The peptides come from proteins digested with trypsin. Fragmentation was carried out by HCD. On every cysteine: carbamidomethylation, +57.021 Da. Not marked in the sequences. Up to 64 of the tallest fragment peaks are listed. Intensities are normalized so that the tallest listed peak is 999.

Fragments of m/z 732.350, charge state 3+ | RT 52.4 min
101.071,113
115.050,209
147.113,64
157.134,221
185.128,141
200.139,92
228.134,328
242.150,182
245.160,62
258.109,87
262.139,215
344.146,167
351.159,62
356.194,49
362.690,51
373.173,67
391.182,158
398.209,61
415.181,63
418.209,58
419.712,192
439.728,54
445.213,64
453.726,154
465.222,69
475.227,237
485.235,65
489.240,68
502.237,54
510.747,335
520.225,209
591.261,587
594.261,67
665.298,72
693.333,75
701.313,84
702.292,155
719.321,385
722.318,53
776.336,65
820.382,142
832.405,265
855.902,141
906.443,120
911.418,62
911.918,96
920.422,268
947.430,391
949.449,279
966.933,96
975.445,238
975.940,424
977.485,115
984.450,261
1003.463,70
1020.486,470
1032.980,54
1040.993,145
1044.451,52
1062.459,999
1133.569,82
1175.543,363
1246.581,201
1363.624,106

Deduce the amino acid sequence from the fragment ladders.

The neutral mass calculated from the precursor m/z 732.350 and charge 3+ is 2194.028 Da.

We read the y series from the C-terminus, starting from water plus a proton (19.018):
y1 147.113: +128.095 = K
y2 262.139: +115.026 = D
y3 391.182: +129.043 = E
y4 520.225: +129.043 = E
y5 591.261: +71.036 = A
y6 719.321: +128.060 = Q
y7 832.405: +113.084 = L/I
y8 947.430: +115.025 = D
y9 1062.459: +115.029 = D
y10 1175.543: +113.084 = L/I
y11 1246.581: +71.038 = A
How far from the last y ion to MH+? 948.45 = an unresolved gap

Start at 1.007 (a proton) and follow the b series from the N-terminus:
b(n) 115.050: +114.043 = tentatively N, or G + G
b(n) 228.134: +113.084 = L/I
b(n) 356.194: +128.060 = Q
b(n) 485.235: +129.041 = E
b(n) 693.333: +208.098 = possibly A + H (order not shown)
b(n) 949.449: +256.116 = tentatively Q + Q
b(n) 1020.486: +71.037 = A
b(n) 1133.569: +113.083 = L/I
b(n) 1363.624: +230.055 = tentatively D + D

So far the sequence reads [114.043]LQE[208.098][256.116]ALDDLQAEEDK, with masses in place of the unread parts. Read L as L or I.

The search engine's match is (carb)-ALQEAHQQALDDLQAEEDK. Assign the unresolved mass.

The gap of 114.043 is (carb)-A, calculated 114.043.
The gap of 208.098 is AH, calculated 208.096.
The gap of 256.116 is QQ, calculated 256.117.
Peptide mass: 2194.014 Da (calculated).

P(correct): 99%
Ion assignments:
y1 +K	147.113
y2 +D	262.139
y3 +E	391.182
y4 +E	520.225
y5 +A	591.261
y6 +Q	719.321
y7 +L	832.405
y8 +D	947.430
y9 +D	1062.459
y10 +L	1175.543
y11 +A	1246.581
y14^2 +HQQ	820.382
y15^2 +A	855.902
y16^2 +E	920.422
y17^2 +Q	984.450
y18^2 +L	1040.993
b1 +(carb)-A	115.050
b2 +L	228.134
b3 +Q	356.194
b4 +E	485.235
b6 +AH	693.333
b8 +QQ	949.449
b8^2	475.227
b9 +A	1020.486
b9^2	510.747
b10 +L	1133.569
b12 +DD	1363.624
y3-H2O	373.173
y6-H2O	701.313
y6-NH3	702.292
y6-H2O^2	351.159
y9-H2O	1044.451
y16-H2O^2	911.418
y17-H2O^2	975.445
y17-NH3^2	975.940
b9-NH3	1003.463
b9-NH3^2	502.237
a2	200.139
int AL-CO	157.134
int AL	185.128
int LQ	242.150
int QE	258.109
int LDD	344.146
int ALDD	415.181
int AHQQ	465.222
imm Q	101.071
y16-H2O^2 M+1	911.918